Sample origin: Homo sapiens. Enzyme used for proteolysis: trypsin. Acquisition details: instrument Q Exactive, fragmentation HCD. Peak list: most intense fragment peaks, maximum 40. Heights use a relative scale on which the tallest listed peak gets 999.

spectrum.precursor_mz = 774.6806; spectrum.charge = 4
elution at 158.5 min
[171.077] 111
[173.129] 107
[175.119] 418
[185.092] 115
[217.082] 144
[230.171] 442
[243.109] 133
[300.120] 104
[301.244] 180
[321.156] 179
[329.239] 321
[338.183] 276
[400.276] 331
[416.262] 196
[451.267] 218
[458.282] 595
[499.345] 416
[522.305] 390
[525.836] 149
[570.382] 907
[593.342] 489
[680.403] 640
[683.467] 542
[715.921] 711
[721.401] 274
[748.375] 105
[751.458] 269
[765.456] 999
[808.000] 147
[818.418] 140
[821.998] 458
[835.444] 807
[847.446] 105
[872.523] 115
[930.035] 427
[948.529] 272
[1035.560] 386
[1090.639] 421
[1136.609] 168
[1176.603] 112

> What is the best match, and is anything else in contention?
  (+229.16)-VAVAIPNRPPDAVLTDTTSLNQAALYR	0.99

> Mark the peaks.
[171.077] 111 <n/a>
[173.129] 107 <n/a>
[175.119] 418 <y1>
[185.092] 115 <n/a>
[217.082] 144 <internal TD>
[230.171] 442 <intact tag>
[243.109] 133 <internal NQ>
[300.120] 104 <n/a>
[301.244] 180 <a1>
[321.156] 179 <y2-17>
[329.239] 321 <b1>
[338.183] 276 <y2>
[400.276] 331 <b2>
[416.262] 196 <n/a>
[451.267] 218 <y3>
[458.282] 595 <n/a>
[499.345] 416 <b3>
[522.305] 390 <y4>
[525.836] 149 <b8^2>
[570.382] 907 <b4>
[593.342] 489 <y5>
[680.403] 640 <b11^2>
[683.467] 542 <b5>
[715.921] 711 <b12^2>
[721.401] 274 <y6>
[748.375] 105 <n/a>
[751.458] 269 <n/a>
[765.456] 999 <b13^2>
[808.000] 147 <n/a>
[818.418] 140 <y7-17>
[821.998] 458 <b14^2>
[835.444] 807 <y7>
[847.446] 105 <n/a>
[872.523] 115 <b15^2>
[930.035] 427 <b16^2>
[948.529] 272 <y8>
[1035.560] 386 <y9>
[1090.639] 421 <n/a>
[1136.609] 168 <y10>
[1176.603] 112 <n/a>

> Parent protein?
Peroxisomal multifunctional enzyme type 2 (HSD17B4, P51659), residues 480 to 506.